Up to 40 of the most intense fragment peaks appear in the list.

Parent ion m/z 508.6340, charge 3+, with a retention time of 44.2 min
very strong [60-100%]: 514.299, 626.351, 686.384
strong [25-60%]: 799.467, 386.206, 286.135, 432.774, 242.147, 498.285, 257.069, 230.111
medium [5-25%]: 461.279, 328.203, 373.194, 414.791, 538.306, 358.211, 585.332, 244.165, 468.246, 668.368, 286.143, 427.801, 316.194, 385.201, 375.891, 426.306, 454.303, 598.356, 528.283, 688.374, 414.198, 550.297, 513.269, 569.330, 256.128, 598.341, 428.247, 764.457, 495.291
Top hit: ADVVIGAVLTAGAAAPK
P(correct): 99%
PTMs: none
Theoretical neutral mass: 1522.8719 Da
Intensity explained: 45%
Cleavages seen: 9 of 16
Protein: Alanine dehydrogenase (CCNA_03689, A0A0H3CC84)
Peak assignments:
- 244.165: y(2) +PK
- 514.299: y(6)
- 585.332: y(7) +A
- 686.384: y(8) +T
- 799.467: y(9) +L
- 286.143: b(3) +ADV
- 385.201: b(4) +V
- 498.285: b(5) +I
- 626.351: b(7) +GA
- 668.368: y(8)-H2O
- 598.356: a(7)
- 242.147: IGA internal

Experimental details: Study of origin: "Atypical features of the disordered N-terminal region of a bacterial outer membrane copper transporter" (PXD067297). Biological source: Caulobacter vibrioides NA1000. The protein sample was treated with trypsin for digestion. The instrument in this experiment was timsTOF Pro.